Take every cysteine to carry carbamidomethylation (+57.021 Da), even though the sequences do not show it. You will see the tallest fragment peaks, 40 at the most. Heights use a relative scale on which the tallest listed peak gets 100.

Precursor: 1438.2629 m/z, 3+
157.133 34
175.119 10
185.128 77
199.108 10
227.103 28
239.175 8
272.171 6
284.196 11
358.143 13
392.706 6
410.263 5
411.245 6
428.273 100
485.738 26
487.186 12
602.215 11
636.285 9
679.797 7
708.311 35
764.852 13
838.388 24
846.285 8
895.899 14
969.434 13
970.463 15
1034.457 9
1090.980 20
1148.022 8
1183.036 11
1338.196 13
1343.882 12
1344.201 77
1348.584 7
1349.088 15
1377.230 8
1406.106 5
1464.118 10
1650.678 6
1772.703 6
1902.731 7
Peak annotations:
a2: 157.13
y1: 175.12
b2: 185.13
internal-PE-CO: 199.11
internal-PE: 227.10
b3: 284.20
internal-PEM: 358.14
y7^2+: 392.71
y3-H2O: 410.26
y3-NH3: 411.25
y3: 428.27
y9^2+: 485.74
internal-PEME: 487.19
internal-PEMED: 602.22
y12^2+: 636.29
y13^2+: 679.80
y14^2+: 708.31
y15^2+: 764.85
y16^2+: 838.39
y17^2+: 895.90
y18^2+: 969.43
y9: 970.46
y20^2+: 1090.98
y22^2+: 1183.04
y25^2+: 1348.58
y25^2+ isotope: 1349.09
y26^2+: 1406.11
Candidate: ALVPEMEDEDEEDDSEDAINEFDFLGSGEDGEGAP[Oxidation]DPRR
Conf.: 0.35
Measured neutral mass: 4311.767 Da

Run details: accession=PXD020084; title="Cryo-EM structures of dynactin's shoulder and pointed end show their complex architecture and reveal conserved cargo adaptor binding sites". Material from Homo sapiens was analysed. Experimental condition: run type: fraction series; material: purified dynactin complex from brain; treatment: BS3 crosslinking; dose: 1.5 mM BS3; time: 2 hours crosslinking at 4 °C; extract: peptide size exclusion crosslink enrichment; fraction: SEC fraction 9. Protease used: trypsin. Instrument: Orbitrap Fusion Lumos.